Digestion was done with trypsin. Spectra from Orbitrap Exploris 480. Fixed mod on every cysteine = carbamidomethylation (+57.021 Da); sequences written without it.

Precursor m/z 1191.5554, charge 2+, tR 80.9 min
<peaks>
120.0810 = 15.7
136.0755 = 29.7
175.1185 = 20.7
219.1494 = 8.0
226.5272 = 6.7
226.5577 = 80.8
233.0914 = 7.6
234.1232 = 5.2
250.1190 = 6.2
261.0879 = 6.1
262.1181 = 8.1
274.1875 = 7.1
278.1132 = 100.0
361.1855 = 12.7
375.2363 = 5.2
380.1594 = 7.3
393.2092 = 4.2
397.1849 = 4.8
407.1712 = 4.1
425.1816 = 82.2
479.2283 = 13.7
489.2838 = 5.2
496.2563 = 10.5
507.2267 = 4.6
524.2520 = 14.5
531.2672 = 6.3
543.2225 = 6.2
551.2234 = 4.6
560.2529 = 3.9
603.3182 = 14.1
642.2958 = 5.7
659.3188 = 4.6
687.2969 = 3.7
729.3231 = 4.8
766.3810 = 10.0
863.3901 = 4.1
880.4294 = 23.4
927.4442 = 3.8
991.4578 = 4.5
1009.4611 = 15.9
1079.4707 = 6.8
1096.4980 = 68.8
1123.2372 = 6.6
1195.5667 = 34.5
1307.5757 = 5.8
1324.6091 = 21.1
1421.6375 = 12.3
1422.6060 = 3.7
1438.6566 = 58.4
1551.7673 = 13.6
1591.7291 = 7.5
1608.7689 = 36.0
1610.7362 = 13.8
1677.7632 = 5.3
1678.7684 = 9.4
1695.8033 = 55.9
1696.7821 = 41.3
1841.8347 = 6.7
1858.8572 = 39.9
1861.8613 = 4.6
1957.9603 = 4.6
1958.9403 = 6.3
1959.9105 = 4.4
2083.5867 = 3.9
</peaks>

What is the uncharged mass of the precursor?
2381.096 Da; that is (m/z − 1.00728) times 2.

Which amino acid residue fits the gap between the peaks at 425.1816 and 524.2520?
The distance between the peaks is 99.0704, which fits the residue mass of valine (V), 99.0684.

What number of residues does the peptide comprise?
It has 20 residues.

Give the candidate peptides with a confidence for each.
YNFVYSGINEVSENYNNTVR, 0.99

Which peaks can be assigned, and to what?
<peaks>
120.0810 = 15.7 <Imm-F>
136.0755 = 29.7 <Imm-Y>
175.1185 = 20.7 <y1>
219.1494 = 8.0 <?>
226.5272 = 6.7 <?>
226.5577 = 80.8 <?>
233.0914 = 7.6 <?>
234.1232 = 5.2 <internal NF-CO>
250.1190 = 6.2 <a2>
261.0879 = 6.1 <b2-NH3>
262.1181 = 8.1 <internal NF>
274.1875 = 7.1 <y2>
278.1132 = 100.0 <b2>
361.1855 = 12.7 <internal NFV>
375.2363 = 5.2 <y3>
380.1594 = 7.3 <?>
393.2092 = 4.2 <?>
397.1849 = 4.8 <a3>
407.1712 = 4.1 <b3-H2O>
425.1816 = 82.2 <b3>
479.2283 = 13.7 <?>
489.2838 = 5.2 <y4>
496.2563 = 10.5 <a4>
507.2267 = 4.6 <b4-NH3>
524.2520 = 14.5 <b4>
531.2672 = 6.3 <?>
543.2225 = 6.2 <?>
551.2234 = 4.6 <?>
560.2529 = 3.9 <?>
603.3182 = 14.1 <y5>
642.2958 = 5.7 <?>
659.3188 = 4.6 <?>
687.2969 = 3.7 <?>
729.3231 = 4.8 <?>
766.3810 = 10.0 <y6>
863.3901 = 4.1 <y7-NH3>
880.4294 = 23.4 <y7>
927.4442 = 3.8 <?>
991.4578 = 4.5 <y8-H2O>
1009.4611 = 15.9 <y8>
1079.4707 = 6.8 <y9-NH3>
1096.4980 = 68.8 <y9>
1123.2372 = 6.6 <?>
1195.5667 = 34.5 <y10>
1307.5757 = 5.8 <y11-NH3>
1324.6091 = 21.1 <y11>
1421.6375 = 12.3 <y12-NH3>
1422.6060 = 3.7 <?>
1438.6566 = 58.4 <y12>
1551.7673 = 13.6 <y13>
1591.7291 = 7.5 <y14-NH3>
1608.7689 = 36.0 <y14>
1610.7362 = 13.8 <?>
1677.7632 = 5.3 <y15-H2O>
1678.7684 = 9.4 <y15-NH3>
1695.8033 = 55.9 <y15>
1696.7821 = 41.3 <?>
1841.8347 = 6.7 <y16-NH3>
1858.8572 = 39.9 <y16>
1861.8613 = 4.6 <?>
1957.9603 = 4.6 <y17>
1958.9403 = 6.3 <?>
1959.9105 = 4.4 <?>
2083.5867 = 3.9 <?>
</peaks>